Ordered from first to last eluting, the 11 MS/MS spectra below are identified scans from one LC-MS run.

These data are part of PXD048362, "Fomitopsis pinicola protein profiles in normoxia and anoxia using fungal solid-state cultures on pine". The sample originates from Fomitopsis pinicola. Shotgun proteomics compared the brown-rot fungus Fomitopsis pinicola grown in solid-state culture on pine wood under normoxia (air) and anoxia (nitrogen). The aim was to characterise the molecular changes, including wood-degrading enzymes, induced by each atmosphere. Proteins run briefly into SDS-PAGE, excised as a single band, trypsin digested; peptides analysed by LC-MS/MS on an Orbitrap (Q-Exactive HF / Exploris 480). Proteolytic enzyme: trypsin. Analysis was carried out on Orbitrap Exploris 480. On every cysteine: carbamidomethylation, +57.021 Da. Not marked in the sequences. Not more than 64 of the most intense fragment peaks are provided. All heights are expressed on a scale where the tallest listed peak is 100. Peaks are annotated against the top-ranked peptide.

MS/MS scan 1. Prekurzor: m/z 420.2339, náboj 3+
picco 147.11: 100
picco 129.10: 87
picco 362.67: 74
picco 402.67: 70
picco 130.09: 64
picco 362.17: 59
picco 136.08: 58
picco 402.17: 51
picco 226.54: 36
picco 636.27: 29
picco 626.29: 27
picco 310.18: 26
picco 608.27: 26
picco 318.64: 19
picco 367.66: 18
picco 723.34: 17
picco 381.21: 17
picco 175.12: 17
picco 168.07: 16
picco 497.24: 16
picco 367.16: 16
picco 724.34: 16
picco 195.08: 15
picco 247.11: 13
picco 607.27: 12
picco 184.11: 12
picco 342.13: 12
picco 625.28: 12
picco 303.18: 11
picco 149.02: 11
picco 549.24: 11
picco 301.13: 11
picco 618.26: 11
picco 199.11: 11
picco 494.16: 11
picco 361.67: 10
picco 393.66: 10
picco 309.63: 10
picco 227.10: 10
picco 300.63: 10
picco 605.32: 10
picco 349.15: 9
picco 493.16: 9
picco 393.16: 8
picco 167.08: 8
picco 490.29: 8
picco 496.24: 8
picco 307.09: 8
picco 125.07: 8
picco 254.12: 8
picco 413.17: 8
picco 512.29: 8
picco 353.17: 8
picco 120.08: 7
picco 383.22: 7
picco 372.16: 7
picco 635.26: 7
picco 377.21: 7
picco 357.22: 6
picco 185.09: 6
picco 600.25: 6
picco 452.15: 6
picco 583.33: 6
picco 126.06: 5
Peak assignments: 175.12: y(1) +R, 377.21: y(3) +TT, 490.29: y(4) +L, 605.32: y(5) +D, 512.29: b(4), 583.33: b(5) +A, 120.08: b(2)-NH3++, 184.11: b(3)-NH3++
Interpretation: VRQQAADLTTR
Confidence in the match: probable, 90%
Runners-up: none

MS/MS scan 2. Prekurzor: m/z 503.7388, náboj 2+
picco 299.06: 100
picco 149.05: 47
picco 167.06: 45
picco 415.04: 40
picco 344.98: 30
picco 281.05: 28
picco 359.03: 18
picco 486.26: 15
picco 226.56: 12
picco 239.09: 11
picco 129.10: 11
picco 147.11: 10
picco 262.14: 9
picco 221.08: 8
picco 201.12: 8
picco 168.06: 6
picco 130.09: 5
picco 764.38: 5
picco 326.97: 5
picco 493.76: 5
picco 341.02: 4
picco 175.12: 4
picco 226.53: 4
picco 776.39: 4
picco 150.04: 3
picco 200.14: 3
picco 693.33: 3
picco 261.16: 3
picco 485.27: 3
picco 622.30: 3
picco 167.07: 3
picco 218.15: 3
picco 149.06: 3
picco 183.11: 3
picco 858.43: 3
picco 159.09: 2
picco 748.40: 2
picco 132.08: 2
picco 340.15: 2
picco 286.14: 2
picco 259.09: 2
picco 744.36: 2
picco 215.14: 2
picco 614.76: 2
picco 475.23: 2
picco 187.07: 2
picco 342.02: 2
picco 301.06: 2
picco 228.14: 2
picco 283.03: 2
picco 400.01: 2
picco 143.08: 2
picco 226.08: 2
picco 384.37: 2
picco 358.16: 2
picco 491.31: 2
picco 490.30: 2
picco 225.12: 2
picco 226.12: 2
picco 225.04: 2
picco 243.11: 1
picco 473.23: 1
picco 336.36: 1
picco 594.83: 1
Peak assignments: 175.12: y(1) +R, 475.23: y(4) +GNE, 622.30: y(5) +F, 693.33: y(6) +A, 243.11: b(2) +NQ, 226.08: b(2)-NH3
Interpretation: NQAAFGNER
Confidence in the match: probable, 90%
Runners-up: none

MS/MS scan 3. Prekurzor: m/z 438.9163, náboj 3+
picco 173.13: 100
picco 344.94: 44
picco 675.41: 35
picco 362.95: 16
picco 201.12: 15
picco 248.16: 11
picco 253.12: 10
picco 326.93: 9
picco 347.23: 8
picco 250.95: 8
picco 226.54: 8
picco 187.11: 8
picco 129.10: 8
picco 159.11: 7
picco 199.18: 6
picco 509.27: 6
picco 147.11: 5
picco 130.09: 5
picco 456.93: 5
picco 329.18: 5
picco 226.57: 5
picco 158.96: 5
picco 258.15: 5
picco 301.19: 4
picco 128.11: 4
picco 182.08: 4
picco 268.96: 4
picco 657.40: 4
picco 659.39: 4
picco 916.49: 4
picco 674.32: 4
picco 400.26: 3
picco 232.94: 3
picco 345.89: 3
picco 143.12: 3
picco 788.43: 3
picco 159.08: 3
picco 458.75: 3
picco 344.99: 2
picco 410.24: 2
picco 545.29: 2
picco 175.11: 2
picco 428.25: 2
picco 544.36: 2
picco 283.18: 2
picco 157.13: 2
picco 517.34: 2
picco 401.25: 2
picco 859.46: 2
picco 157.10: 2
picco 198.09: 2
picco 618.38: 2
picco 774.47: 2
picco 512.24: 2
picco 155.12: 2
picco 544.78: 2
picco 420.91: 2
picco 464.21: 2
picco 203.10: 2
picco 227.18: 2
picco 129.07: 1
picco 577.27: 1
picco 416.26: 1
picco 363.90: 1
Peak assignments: 416.26: y(3) +QIR, 544.36: y(4) +K, 659.39: y(5) +D, 788.43: y(6) +E, 859.46: y(7) +A, 916.49: y(8) +G, 458.75: y(8)++, 509.27: y(9)++ +T, 544.78: y(10)++ +A, 227.18: b(2) +LL, 199.18: a(2), 545.29: y(10)++ M+1
Interpretation: LLATGAEDKQIR
Confidence in the match: probable, 90%
Runners-up: none
Apparently also in the isolation window: TVGTGIVTK, charge 2, m/z 438.26; its peaks: 147.11: y(1), 201.12: b(2), 248.16: y(2), 258.15: b(3), 347.23: y(3), 517.34: y(5), 618.38: y(6), 675.41: y(7), 774.47: y(8)

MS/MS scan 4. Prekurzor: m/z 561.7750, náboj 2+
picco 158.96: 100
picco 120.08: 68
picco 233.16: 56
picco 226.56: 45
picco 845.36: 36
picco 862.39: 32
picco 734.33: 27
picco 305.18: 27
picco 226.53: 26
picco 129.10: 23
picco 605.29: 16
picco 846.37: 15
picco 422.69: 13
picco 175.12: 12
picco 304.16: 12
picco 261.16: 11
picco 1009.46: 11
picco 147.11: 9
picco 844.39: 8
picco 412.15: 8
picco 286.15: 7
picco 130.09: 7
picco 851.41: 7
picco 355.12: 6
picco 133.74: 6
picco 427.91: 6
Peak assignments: 147.11: y(1) +K, 305.18: y(3) +GT, 605.29: y(6) +NAD, 734.33: y(7) +E, 862.39: y(8) +Q, 1009.46: y(9) +F, 261.16: b(2) +LF, 129.10: y(1)-H2O, 130.09: y(1)-NH3, 844.39: y(8)-H2O, 845.36: y(8)-NH3, 422.69: y(8)-H2O++, 233.16: a(2), 120.08: imm. F
Interpretation: LFQENADGTK
Confidence in the match: confident, 99%
Runners-up: none

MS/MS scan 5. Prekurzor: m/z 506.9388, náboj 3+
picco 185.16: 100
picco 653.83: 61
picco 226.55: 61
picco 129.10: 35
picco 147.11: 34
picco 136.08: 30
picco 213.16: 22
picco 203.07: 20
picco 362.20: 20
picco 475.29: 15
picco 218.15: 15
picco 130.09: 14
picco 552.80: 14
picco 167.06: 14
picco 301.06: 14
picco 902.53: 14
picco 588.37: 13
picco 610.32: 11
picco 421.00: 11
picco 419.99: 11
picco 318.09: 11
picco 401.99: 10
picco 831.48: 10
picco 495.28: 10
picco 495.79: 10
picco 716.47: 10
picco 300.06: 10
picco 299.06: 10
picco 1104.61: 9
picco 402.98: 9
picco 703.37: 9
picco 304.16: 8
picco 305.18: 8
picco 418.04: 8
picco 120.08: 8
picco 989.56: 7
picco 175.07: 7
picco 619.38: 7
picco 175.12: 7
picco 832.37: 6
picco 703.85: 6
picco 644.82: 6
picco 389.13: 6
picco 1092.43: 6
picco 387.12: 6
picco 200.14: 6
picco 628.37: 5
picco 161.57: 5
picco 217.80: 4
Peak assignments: 147.11: y(1) +K, 218.15: y(2) +A, 305.18: y(3) +S, 362.20: y(4) +G, 475.29: y(5) +I, 588.37: y(6) +L, 716.47: y(7) +K, 831.48: y(8) +D, 902.53: y(9) +A, 989.56: y(10) +S, 495.28: y(10)++, 1104.61: y(11) +D, 552.80: y(11)++, 610.32: y(12)++ +D, 653.83: y(13)++ +S, 703.37: y(14)++ +V, 213.16: b(2) +LV, 129.10: y(1)-H2O, 130.09: y(1)-NH3, 644.82: y(13)-H2O++, 185.16: a(2), 175.07: int. SD-CO, 203.07: int. SD, 318.09: int. SDD, 389.13: int. DDSA
Interpretation: LVSDDSADKLIGSAK
Confidence in the match: confident, 99%
Runners-up: none

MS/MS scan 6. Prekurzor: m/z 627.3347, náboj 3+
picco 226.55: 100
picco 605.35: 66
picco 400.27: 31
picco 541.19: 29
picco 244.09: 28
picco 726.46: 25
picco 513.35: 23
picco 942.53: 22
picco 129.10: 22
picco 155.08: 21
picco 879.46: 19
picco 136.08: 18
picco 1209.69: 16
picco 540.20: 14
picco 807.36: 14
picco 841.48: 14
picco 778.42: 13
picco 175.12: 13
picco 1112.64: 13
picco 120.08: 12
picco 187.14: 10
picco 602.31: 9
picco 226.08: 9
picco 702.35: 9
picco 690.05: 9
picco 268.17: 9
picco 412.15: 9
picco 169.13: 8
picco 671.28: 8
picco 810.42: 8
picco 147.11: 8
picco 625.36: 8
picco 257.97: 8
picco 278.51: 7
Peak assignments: 175.12: y(1) +R, 400.27: y(3) +PK, 513.35: y(4) +L, 726.46: y(6) +NV, 841.48: y(7) +D, 942.53: y(8) +T, 1112.64: y(10) +GL, 1209.69: y(11) +P, 605.35: y(11)++, 412.15: b(4)-NH3, 540.20: b(5)-H2O, 541.19: b(5)-NH3, 807.36: b(8)-H2O, 155.08: int. PG, 226.08: int. EN-H2O, 244.09: int. EN, 268.17: int. IPG
Interpretation: QGENEIPGLTDNVLPKR
Confidence in the match: confident, 99%
Runners-up: none

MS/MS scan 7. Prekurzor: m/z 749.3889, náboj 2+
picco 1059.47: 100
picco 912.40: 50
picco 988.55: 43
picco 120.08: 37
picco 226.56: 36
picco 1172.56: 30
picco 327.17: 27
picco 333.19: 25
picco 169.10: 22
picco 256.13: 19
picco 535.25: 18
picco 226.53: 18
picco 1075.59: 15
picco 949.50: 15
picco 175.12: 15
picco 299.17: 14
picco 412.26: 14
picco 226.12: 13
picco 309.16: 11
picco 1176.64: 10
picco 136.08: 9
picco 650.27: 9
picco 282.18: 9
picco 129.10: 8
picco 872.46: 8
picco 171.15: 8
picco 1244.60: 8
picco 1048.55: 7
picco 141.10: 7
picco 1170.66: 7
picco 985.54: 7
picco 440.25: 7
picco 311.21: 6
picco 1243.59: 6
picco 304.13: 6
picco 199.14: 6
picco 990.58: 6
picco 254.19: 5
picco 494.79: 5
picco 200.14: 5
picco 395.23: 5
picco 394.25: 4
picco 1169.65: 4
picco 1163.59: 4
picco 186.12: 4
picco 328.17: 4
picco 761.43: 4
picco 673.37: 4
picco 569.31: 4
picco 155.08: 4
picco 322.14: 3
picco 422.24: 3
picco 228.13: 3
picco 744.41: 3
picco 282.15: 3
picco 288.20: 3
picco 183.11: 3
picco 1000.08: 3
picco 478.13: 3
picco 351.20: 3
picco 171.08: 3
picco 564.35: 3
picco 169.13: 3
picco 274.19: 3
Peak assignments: 175.12: y(1) +R, 288.20: y(2) +L, 564.35: y(4) +YI, 988.55: y(8), 494.79: y(8)++, 1075.59: y(9) +S, 1176.64: y(10) +T, 322.14: b(3) +SSF, 304.13: b(3)-H2O, 120.08: imm. F, 136.08: imm. Y
Interpretation: SSFTSPNNVYILR
Confidence in the match: confident, 99%
Runners-up: none
Apparently also in the isolation window: TGPAIFYVDSDGTR, charge 2, m/z 749.86; its peaks: 256.13: b(3), 327.17: b(4), 333.19: y(3), 440.25: b(5), 535.25: y(5), 650.27: y(6), 912.40: y(8), 1059.47: y(9), 1172.56: y(10), 1243.59: y(11)

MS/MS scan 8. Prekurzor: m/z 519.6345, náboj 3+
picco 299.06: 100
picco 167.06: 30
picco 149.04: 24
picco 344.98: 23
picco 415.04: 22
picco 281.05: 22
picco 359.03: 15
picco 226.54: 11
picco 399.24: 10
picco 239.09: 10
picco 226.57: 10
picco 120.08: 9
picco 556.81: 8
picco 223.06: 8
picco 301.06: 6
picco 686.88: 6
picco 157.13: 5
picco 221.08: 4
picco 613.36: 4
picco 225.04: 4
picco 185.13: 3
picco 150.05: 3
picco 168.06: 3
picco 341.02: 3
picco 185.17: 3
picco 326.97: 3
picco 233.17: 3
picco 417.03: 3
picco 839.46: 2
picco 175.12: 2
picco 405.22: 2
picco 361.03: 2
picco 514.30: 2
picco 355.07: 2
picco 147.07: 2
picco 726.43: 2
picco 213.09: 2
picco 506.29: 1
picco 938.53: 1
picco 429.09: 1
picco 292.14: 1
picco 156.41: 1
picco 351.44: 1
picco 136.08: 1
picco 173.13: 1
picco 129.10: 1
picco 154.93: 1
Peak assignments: 175.12: y(1) +R, 726.43: y(6), 399.24: y(7)++ +A, 506.29: y(9)++ +VD, 556.81: y(10)++ +T, 613.36: y(11)++ +I, 686.88: y(12)++ +F, 185.13: b(2) +AL, 157.13: a(2), 120.08: imm. F
Interpretation: ALFITVDAPQLGRR
Confidence in the match: probable, 90%
Runners-up: none

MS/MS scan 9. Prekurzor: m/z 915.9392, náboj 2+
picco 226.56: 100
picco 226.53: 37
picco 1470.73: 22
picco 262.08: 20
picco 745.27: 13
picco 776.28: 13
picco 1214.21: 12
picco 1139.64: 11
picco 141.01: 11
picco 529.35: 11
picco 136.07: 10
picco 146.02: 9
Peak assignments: 529.35: y(5), 1139.64: y(10), 1470.73: y(13) +DTD, 262.08: b(2) +M[Oxidation]N, 776.28: b(7)-NH3, 136.07: imm. Y
Interpretation: M[Oxidation]NVDTDTQFAYLAGIR
Confidence in the match: probable, 90%
Runners-up: none

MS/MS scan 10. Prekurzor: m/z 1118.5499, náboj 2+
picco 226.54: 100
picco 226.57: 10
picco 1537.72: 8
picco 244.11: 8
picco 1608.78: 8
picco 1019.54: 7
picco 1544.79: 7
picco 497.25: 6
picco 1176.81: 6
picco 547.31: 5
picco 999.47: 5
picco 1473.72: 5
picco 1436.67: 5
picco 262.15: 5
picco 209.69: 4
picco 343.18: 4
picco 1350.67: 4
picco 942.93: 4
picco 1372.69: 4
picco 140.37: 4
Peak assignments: 262.15: y(2) +SR, 547.31: y(5) +LTA, 1019.54: y(9), 1436.67: y(13), 1537.72: y(14) +T, 1608.78: y(15) +A, 244.11: b(2) +GW, 343.18: b(3) +V, 1372.69: y(13)-CH4SO, 1473.72: y(14)-CH4SO, 497.25: b(5)-H2O
Interpretation: GWVTAIATSSENPDM[Oxidation]ILTASR
Confidence in the match: probable, 90%
Runners-up: none

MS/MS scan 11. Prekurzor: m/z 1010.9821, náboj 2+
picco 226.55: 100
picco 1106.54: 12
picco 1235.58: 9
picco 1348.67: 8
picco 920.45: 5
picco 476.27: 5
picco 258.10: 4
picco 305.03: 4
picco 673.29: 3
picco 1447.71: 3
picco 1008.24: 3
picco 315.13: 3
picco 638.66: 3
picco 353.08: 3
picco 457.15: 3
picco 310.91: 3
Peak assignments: 476.27: y(4), 920.45: y(8), 1106.54: y(9) +W, 1235.58: y(10) +E, 1348.67: y(11) +L, 1447.71: y(12) +V, 673.29: b(7), 315.13: int. GEQ
Interpretation: GMAGEQVLEWTDIDSEIK
Confidence in the match: probable, 90%
Runners-up: none